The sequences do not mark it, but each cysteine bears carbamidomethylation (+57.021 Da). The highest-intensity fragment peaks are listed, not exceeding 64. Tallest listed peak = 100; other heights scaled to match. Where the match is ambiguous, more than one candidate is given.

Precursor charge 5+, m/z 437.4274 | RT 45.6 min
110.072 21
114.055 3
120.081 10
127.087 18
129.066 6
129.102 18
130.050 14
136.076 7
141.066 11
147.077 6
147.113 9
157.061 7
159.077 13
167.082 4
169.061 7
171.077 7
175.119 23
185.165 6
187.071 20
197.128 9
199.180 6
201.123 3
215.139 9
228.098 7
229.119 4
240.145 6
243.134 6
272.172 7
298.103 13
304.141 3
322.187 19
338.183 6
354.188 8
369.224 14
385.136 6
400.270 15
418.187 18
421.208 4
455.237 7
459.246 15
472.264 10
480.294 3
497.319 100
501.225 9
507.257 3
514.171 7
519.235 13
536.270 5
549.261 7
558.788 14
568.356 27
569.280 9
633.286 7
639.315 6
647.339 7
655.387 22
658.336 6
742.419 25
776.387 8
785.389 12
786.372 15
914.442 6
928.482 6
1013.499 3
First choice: KRDQEQVELEGESSAPPRK [99%]
Mods: none | Elemental formula: C90H151N29O34 | Matched intensity: 34% | Protein match: DET1- and DDB1-associated protein 1 (DDA1, Q9BW61) | Location: 71-89 | Measured neutral mass: 2182.101 Da
Fragment ions:
ion	m/z
y(1)-H2O	129.102
y(1)	147.113
y(3)	400.270
y(4)-NH3	480.294
y(4)	497.319
b(8) 2+	507.257
y(5)	568.356
b(5)-H2O	639.315
y(6)	655.387
y(7)	742.419
b(6)	785.389
y(9)	928.482
b(8)	1013.499

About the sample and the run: Sample from Homo sapiens. Proteins were cut into peptides with trypsin. The peptide ions were fragmented by HCD.